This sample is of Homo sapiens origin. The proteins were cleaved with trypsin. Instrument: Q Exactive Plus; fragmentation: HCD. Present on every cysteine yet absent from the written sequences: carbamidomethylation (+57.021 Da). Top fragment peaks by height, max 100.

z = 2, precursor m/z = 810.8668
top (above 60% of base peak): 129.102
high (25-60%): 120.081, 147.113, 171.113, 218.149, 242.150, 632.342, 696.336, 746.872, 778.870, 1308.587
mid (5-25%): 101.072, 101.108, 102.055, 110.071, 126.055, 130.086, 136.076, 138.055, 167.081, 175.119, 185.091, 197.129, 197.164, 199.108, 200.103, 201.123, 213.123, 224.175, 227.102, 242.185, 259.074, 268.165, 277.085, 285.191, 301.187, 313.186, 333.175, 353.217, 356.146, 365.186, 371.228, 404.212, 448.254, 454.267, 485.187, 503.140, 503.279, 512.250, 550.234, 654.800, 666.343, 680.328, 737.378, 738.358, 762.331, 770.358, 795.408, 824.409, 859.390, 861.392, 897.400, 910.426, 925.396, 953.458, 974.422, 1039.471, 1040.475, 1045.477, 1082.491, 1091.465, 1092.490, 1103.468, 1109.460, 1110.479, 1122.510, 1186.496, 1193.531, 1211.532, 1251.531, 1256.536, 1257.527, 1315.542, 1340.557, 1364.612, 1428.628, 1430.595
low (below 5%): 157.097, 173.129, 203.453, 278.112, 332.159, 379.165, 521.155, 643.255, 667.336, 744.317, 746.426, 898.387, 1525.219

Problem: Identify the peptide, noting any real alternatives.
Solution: KLEM(+15.99)EDYPSFM(+15.99)AK
Chance of being right: 99%
Other candidates: none

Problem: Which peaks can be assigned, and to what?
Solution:
101.108 → a1
102.055 → E immonium
120.081 → F immonium
129.102 → y1-H2O
130.086 → y1-NH3
136.076 → Y immonium
147.113 → y1
201.123 → y2-NH3
218.149 → y2
224.175 → b2-H2O
242.185 → b2
301.187 → y3-CH4SO
332.159 → int PSF
353.217 → b3-H2O
365.186 → y3
371.228 → b3
448.254 → y4-CH4SO
454.267 → b4-CH4SO
512.250 → y4
521.155 → int EM(+15.99)ED
550.234 → int PSFM(+15.99)A
632.342 → y6-CH4SO
696.336 → y6
744.317 → b6-H2O
762.331 → b6
778.870 → precursor-CH4SO(2+)
859.390 → y7
861.392 → b7-CH4SO
897.400 → a7
910.426 → y8-CH4SO
925.396 → b7
974.422 → y8
1039.471 → y9-CH4SO
1040.475 → y9-CH4SO isotope
1045.477 → b9-CH4SO
1091.465 → b9-H2O
1103.468 → y9
1109.460 → b9
1256.536 → b10
1315.542 → y11-CH4SO
1428.628 → y12-CH4SO